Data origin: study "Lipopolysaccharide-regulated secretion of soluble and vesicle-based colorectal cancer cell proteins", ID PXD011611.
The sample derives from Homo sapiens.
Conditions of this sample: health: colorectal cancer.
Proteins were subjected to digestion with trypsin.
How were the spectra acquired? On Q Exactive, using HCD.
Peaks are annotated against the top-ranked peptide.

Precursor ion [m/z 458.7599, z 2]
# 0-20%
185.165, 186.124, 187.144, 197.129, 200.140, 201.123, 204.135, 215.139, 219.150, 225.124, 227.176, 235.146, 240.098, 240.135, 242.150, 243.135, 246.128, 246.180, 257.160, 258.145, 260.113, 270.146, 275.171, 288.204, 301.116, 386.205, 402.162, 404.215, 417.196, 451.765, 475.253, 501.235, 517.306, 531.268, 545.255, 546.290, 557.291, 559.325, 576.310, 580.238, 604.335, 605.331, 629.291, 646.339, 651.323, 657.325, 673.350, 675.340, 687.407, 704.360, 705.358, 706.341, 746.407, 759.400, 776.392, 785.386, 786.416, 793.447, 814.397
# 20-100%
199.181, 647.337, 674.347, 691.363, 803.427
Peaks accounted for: y_2 +VK = 246.180, y_4 +ND = 475.253, y_5 +A = 546.290, y_6 +T = 647.337, y_7 +V = 746.407, y_8 +G = 803.427
Best match: LGVTANDVK, probability 99%
Precursor mass error: +2.9 ppm | Matched intensity: 20% | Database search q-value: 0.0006 | Protein: Malate dehydrogenase, cytoplasmic (MDH1, P40925) | Residues: 171-179 | Precursor neutral mass: 915.505 Da | Stretches of unproven order: N6-D7, V8-K9